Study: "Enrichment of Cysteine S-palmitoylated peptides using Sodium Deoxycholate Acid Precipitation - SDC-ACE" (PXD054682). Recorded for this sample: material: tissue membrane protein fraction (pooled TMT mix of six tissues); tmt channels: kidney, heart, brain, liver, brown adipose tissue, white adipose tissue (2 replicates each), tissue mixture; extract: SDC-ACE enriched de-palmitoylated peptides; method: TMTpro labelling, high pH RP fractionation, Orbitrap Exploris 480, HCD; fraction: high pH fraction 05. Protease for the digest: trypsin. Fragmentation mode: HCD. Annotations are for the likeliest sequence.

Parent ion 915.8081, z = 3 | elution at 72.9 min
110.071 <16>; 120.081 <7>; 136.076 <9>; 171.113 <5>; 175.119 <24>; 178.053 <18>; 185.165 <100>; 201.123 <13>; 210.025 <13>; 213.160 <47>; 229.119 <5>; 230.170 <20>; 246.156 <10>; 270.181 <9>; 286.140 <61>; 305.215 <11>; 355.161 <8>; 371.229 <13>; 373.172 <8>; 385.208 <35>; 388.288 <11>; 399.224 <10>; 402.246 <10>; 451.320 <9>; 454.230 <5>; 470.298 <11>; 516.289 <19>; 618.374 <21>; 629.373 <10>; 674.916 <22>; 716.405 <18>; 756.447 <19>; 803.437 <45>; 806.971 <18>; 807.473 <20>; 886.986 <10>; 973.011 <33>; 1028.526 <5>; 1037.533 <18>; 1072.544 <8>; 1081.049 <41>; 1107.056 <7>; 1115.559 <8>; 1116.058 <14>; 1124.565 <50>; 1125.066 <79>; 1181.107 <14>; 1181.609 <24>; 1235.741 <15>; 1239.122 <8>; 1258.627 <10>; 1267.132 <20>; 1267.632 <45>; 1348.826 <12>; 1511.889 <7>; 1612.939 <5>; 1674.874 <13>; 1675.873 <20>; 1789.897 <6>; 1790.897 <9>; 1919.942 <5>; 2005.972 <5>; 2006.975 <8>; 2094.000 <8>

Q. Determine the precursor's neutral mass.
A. M = (m/z − 1.00728) × 3 = 2744.402 Da.

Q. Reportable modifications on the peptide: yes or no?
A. Yep: carbamidomethylation on C11 and a TMTpro tag on K15.

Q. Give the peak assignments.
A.
m/z 136.076: Y immonium
m/z 171.113: internal-LG
m/z 175.119: y1
m/z 185.165: a2
m/z 201.123: internal-LS
m/z 213.160: b2
m/z 229.119: internal-DL
m/z 246.156: y2
m/z 270.181: b3
m/z 286.140: internal-LGD
m/z 305.215: intact tag
m/z 373.172: internal-GDLS
m/z 385.208: b4
m/z 399.224: internal-LGDL
m/z 402.246: y4
m/z 516.289: y5
m/z 618.374: y9^2
m/z 629.373: y6
m/z 674.916: y10^2
m/z 716.405: y7
m/z 756.447: y11^2
m/z 803.437: y8
m/z 806.971: y12^2
m/z 807.473: y12^2+i
m/z 886.986: y13^2
m/z 973.011: y15^2
m/z 1028.526: y16-18^2
m/z 1037.533: y16^2
m/z 1072.544: y17-17^2
m/z 1081.049: y17^2
m/z 1107.056: b18-17^2
m/z 1115.559: b18^2
m/z 1116.058: y18-17^2
m/z 1124.565: y18^2
m/z 1125.066: y18^2+i
m/z 1181.107: y19^2
m/z 1181.609: y19^2+i
m/z 1235.741: y9
m/z 1258.627: y21-17^2
m/z 1267.132: y21^2
m/z 1267.632: y21^2+i
m/z 1348.826: y10
m/z 1511.889: y11
m/z 1612.939: y12

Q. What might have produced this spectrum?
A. VLGDLSSEDGC(+57.02)TYLK(+304.21)SSINGVAR [0.99]

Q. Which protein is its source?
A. Methylcrotonoyl-CoA carboxylase subunit alpha, mitochondrial (Mccc1, Q99MR8, Mus musculus), residues 581 to 603.

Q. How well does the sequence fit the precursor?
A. m/z calculated: 915.8065. Resulting error: +1.8 ppm.

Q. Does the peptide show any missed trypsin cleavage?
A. Missed after K15; count 1.